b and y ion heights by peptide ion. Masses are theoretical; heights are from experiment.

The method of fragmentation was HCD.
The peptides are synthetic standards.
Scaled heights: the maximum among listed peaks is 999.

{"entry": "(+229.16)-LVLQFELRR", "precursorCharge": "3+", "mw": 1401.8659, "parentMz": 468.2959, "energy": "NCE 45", "mz": [343.254,442.323,175.119,555.407,222.656,683.465,444.304,720.415,360.711,481.283,530.817,573.347,961.558,166.114,331.220,424.741,848.474], "intensity": [999,899,709,270,140,90,40,30,20,20,20,20,20,10,10,10,10], "ion": ["b1","b2","y1","b3","y3²⁺","b4","y3","y5","y5²⁺","y7²⁺","y8²⁺","y4","y7","y2²⁺","y2","y6²⁺","y6"]}

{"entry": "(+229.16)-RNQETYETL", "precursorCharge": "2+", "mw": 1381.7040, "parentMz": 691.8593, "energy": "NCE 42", "mz": [429.735,379.211,575.788,233.150,511.267,132.102,757.415,858.463,500.314,386.271,626.303,1021.526,1150.569,628.373,362.192], "intensity": [999,869,869,589,579,410,280,260,210,200,130,130,130,80,40], "ion": ["b5²⁺","b4²⁺","b7²⁺","y2","b6²⁺","y1","b4","b5","b2","b1","y5","b6","b7","b3","y3"]}

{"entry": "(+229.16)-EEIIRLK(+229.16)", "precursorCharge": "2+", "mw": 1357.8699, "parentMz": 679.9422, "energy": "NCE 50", "mz": [488.255,601.339,359.213,376.276,489.360,714.424,645.461,1000.672,871.629], "intensity": [999,440,390,330,170,160,40,40,30], "ion": ["b2","b3","b1","y1","y2","b4","y3","y6","y5"]}

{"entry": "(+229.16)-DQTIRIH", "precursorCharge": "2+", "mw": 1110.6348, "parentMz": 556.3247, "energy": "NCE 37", "mz": [422.248,156.077,767.452,345.197,574.303,687.387,269.161,473.256,478.790,639.394,843.489], "intensity": [999,749,500,480,440,280,250,150,150,80,60], "ion": ["b5²⁺","y1","y6","b1","b3","b4","y2","b2","b6²⁺","y5","b5"]}

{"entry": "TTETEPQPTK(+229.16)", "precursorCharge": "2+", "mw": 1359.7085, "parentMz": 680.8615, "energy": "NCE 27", "mz": [799.488,400.247,574.376,562.235,332.145,433.193,787.347,203.103,928.530,376.276,464.769,702.435,1029.578,515.293,579.814,477.323], "intensity": [999,500,500,190,70,70,50,40,40,30,30,30,30,20,20,10], "ion": ["y5","y5²⁺","y3","b5","b3","b4","b7","b2","y6","y1","y6²⁺","y4","y7","y7²⁺","y8²⁺","y2"]}